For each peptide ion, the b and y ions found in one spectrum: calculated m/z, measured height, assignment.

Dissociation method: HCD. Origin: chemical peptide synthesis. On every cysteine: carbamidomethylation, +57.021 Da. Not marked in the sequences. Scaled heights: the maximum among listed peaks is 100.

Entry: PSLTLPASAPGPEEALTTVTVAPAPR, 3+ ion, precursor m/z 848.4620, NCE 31
mz: 175.119 | rel: 23 | ion: y1
mz: 185.092 | rel: 13 | ion: b2
mz: 272.172 | rel: 22 | ion: y2
mz: 298.176 | rel: 23 | ion: b3
mz: 343.209 | rel: 7 | ion: y3
mz: 399.224 | rel: 42 | ion: b4
mz: 405.745 | rel: 4 | ion: y8++
mz: 440.262 | rel: 94 | ion: y4
mz: 511.299 | rel: 79 | ion: y5
mz: 512.308 | rel: 74 | ion: b5
mz: 609.361 | rel: 4 | ion: b6
mz: 610.367 | rel: 36 | ion: y6
mz: 680.398 | rel: 3 | ion: b7
mz: 711.415 | rel: 100 | ion: y7
mz: 767.430 | rel: 15 | ion: b8
mz: 776.422 | rel: 12 | ion: y15++
mz: 810.483 | rel: 81 | ion: y8
mz: 838.467 | rel: 36 | ion: b9
mz: 853.460 | rel: 16 | ion: y17++
mz: 888.978 | rel: 2 | ion: y18++
mz: 911.531 | rel: 38 | ion: y9
mz: 992.541 | rel: 10 | ion: b11
mz: 1012.579 | rel: 76 | ion: y10
mz: 1016.539 | rel: 5 | ion: y21++
mz: 1073.081 | rel: 3 | ion: y22++
mz: 1123.605 | rel: 3 | ion: y23++
mz: 1125.663 | rel: 8 | ion: y11
mz: 1196.700 | rel: 6 | ion: y12
mz: 1218.636 | rel: 3 | ion: b13
mz: 1325.742 | rel: 2 | ion: y13
mz: 1347.679 | rel: 1 | ion: b14
mz: 1418.716 | rel: 11 | ion: b15
mz: 1454.785 | rel: 4 | ion: y14
mz: 1531.800 | rel: 6 | ion: b16
mz: 1551.838 | rel: 1 | ion: y15
mz: 1608.859 | rel: 5 | ion: y16
mz: 1632.848 | rel: 1 | ion: b17

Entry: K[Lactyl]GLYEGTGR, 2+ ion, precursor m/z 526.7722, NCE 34
mz: 175.119 | rel: 100 | ion: y1
mz: 232.140 | rel: 15 | ion: y2
mz: 258.145 | rel: 56 | ion: b2
mz: 371.229 | rel: 70 | ion: b3
mz: 390.210 | rel: 54 | ion: y4
mz: 519.252 | rel: 36 | ion: y5
mz: 534.292 | rel: 8 | ion: b4
mz: 682.315 | rel: 88 | ion: y6
mz: 795.400 | rel: 62 | ion: y7
mz: 852.421 | rel: 91 | ion: y8

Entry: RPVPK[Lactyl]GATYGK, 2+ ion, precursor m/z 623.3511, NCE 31
mz: 147.113 | rel: 50 | ion: y1
mz: 204.134 | rel: 100 | ion: y2
mz: 254.161 | rel: 11 | ion: b2
mz: 270.145 | rel: 1 | ion: y5++
mz: 325.703 | rel: 2 | ion: b5++
mz: 353.230 | rel: 44 | ion: b3
mz: 354.214 | rel: 13 | ion: b6++
mz: 367.198 | rel: 40 | ion: y3
mz: 389.732 | rel: 5 | ion: b7++
mz: 440.256 | rel: 16 | ion: b8++
mz: 447.240 | rel: 2 | ion: y8++
mz: 450.282 | rel: 1 | ion: b4
mz: 468.245 | rel: 18 | ion: y4
mz: 496.774 | rel: 1 | ion: y9++
mz: 521.788 | rel: 3 | ion: b9++
mz: 539.282 | rel: 3 | ion: y5
mz: 545.301 | rel: 1 | ion: y10++
mz: 550.298 | rel: 3 | ion: b10++
mz: 596.304 | rel: 13 | ion: y6
mz: 650.398 | rel: 11 | ion: b5
mz: 707.420 | rel: 11 | ion: b6
mz: 778.457 | rel: 25 | ion: b7
mz: 796.420 | rel: 1 | ion: y7
mz: 879.505 | rel: 55 | ion: b8
mz: 893.473 | rel: 27 | ion: y8
mz: 992.541 | rel: 2 | ion: y9
mz: 1042.568 | rel: 47 | ion: b9
mz: 1089.594 | rel: 9 | ion: y10
mz: 1099.589 | rel: 37 | ion: b10

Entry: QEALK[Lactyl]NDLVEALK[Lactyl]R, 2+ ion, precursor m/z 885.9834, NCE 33
mz: 175.119 | rel: 20 | ion: y1
mz: 258.108 | rel: 24 | ion: b2
mz: 329.146 | rel: 37 | ion: b3
mz: 375.235 | rel: 12 | ion: y2
mz: 442.230 | rel: 13 | ion: b4
mz: 488.319 | rel: 11 | ion: y3
mz: 559.356 | rel: 25 | ion: y4
mz: 642.346 | rel: 4 | ion: b5
mz: 665.372 | rel: 1 | ion: y10++
mz: 688.399 | rel: 38 | ion: y5
mz: 787.467 | rel: 33 | ion: y6
mz: 871.416 | rel: 1 | ion: b7
mz: 900.551 | rel: 37 | ion: y7
mz: 1015.578 | rel: 33 | ion: y8
mz: 1129.621 | rel: 100 | ion: y9
mz: 1329.737 | rel: 65 | ion: y10
mz: 1442.821 | rel: 24 | ion: y11
mz: 1513.858 | rel: 28 | ion: y12

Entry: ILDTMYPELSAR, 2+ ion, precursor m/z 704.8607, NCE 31
mz: 175.119 | rel: 100 | ion: y1
mz: 227.175 | rel: 31 | ion: b2
mz: 246.156 | rel: 25 | ion: y2
mz: 333.188 | rel: 6 | ion: y3
mz: 336.687 | rel: 3 | ion: y6++
mz: 342.202 | rel: 23 | ion: b3
mz: 418.219 | rel: 5 | ion: y7++
mz: 443.250 | rel: 23 | ion: b4
mz: 446.272 | rel: 15 | ion: y4
mz: 534.263 | rel: 3 | ion: y9++
mz: 575.315 | rel: 4 | ion: y5
mz: 648.319 | rel: 4 | ion: y11++
mz: 672.367 | rel: 90 | ion: y6
mz: 834.407 | rel: 3 | ion: b7
mz: 835.431 | rel: 71 | ion: y7
mz: 966.471 | rel: 22 | ion: y8
mz: 1067.519 | rel: 24 | ion: y9
mz: 1182.546 | rel: 63 | ion: y10
mz: 1295.630 | rel: 5 | ion: y11

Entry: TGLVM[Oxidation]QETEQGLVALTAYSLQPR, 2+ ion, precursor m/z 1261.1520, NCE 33
mz: 175.119 | rel: 100 | ion: y1
mz: 272.172 | rel: 25 | ion: y2
mz: 371.229 | rel: 9 | ion: b4
mz: 600.346 | rel: 15 | ion: y5
mz: 834.447 | rel: 22 | ion: y7
mz: 935.495 | rel: 33 | ion: y8
mz: 1005.456 | rel: 11 | ion: b9
mz: 1048.579 | rel: 16 | ion: y9
mz: 1076.041 | rel: 22 | ion: y19++
mz: 1119.616 | rel: 40 | ion: y10
mz: 1218.684 | rel: 38 | ion: y11
mz: 1388.790 | rel: 44 | ion: y13
mz: 1746.938 | rel: 13 | ion: y16

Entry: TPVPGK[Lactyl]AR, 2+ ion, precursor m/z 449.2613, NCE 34
mz: 175.119 | rel: 5 | ion: y1
mz: 199.108 | rel: 20 | ion: b2
mz: 246.156 | rel: 1 | ion: y2
mz: 298.176 | rel: 7 | ion: b3
mz: 300.677 | rel: 21 | ion: y5++
mz: 350.211 | rel: 1 | ion: y6++
mz: 395.229 | rel: 1 | ion: b4
mz: 398.737 | rel: 1 | ion: y7++
mz: 446.272 | rel: 1 | ion: y3
mz: 503.294 | rel: 8 | ion: y4
mz: 600.346 | rel: 100 | ion: y5
mz: 699.415 | rel: 12 | ion: y6
mz: 796.468 | rel: 3 | ion: y7